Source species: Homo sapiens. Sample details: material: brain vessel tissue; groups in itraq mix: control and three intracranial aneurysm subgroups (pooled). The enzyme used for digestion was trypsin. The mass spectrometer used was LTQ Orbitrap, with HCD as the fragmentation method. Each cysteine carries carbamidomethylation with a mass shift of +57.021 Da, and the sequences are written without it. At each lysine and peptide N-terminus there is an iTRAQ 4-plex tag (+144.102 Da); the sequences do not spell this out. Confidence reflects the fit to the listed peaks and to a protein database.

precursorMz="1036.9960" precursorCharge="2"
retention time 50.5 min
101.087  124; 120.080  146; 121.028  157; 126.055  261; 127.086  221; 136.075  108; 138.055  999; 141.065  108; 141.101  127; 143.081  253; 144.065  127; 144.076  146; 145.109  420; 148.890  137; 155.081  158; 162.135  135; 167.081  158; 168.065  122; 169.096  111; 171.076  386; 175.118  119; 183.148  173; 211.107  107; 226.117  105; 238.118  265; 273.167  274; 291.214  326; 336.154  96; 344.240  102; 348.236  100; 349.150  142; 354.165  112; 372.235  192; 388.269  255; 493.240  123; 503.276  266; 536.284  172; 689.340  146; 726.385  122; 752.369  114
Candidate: QVMADSGPIYDQTYAGGR [90%]
Precursor error: +0.9 ppm
Share of listed intensity explained: 23%
Bonds covered: 6 of 17
Observed mass: 2071.977 Da
Residues the ladder does not order: A4-D5, S6-D11, Q12-G17
Assignments: y1 (175.118); y7 (752.369); b1 (273.167); b2 (372.235); b3 (503.276); b5 (689.340); a2 (344.240); imm(Y) (136.075); tag ion (145.109)